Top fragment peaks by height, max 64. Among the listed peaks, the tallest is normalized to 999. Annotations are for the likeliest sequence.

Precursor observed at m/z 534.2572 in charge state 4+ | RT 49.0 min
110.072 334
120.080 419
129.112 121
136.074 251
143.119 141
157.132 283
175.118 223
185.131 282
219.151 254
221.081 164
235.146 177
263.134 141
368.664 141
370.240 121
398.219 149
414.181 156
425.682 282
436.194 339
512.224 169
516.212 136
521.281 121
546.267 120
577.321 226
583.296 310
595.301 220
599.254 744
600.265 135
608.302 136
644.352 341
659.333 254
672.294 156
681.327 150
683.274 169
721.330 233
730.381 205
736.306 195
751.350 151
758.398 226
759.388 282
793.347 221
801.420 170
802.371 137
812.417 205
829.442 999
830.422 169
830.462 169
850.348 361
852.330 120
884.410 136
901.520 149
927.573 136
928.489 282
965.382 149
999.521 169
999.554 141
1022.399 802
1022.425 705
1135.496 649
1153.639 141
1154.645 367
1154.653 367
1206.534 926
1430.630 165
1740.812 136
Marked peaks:
110.072: Imm-H
120.080: Imm-F
129.112: Imm-R
136.074: Imm-Y
175.118: y(1)
219.151: a(2)
368.664: y(5)²⁺
398.219: int FHL
425.682: y(7)²⁺
436.194: y(3)
599.254: y(4)
644.352: b(5)
736.306: y(5)
758.398: b(6)
759.388: b(15)-H2O²⁺
793.347: y(6)
802.371: y(15)²⁺
812.417: b(7)-NH3
829.442: b(7)
850.348: y(7)
928.489: b(8)
965.382: y(8)
999.554: b(9)
1022.399: y(9)
1135.496: y(10)
1206.534: y(11)
1740.812: y(16)
Peptide: VFFHLNAVALGDGGHYTC(+57.02)R
Match confidence: 99%
Calculated monoisotopic mass: 2133.0214 Da
Precursor mass error: -10.2 ppm
Intensity explained: 56%
Bonds covered: 15 of 18
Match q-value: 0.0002
Precursor neutral mass: 2133.000 Da
Order taken from the database: V1-F3, T17-C18

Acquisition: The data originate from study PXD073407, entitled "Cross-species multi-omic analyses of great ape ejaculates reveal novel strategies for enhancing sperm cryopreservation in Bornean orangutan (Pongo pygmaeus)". Organisms in this study: Pan troglodytes and Pongo pygmaeus. The sample: material: seminal plasma. Proteins were digested with trypsin. Data were collected on Orbitrap Fusion.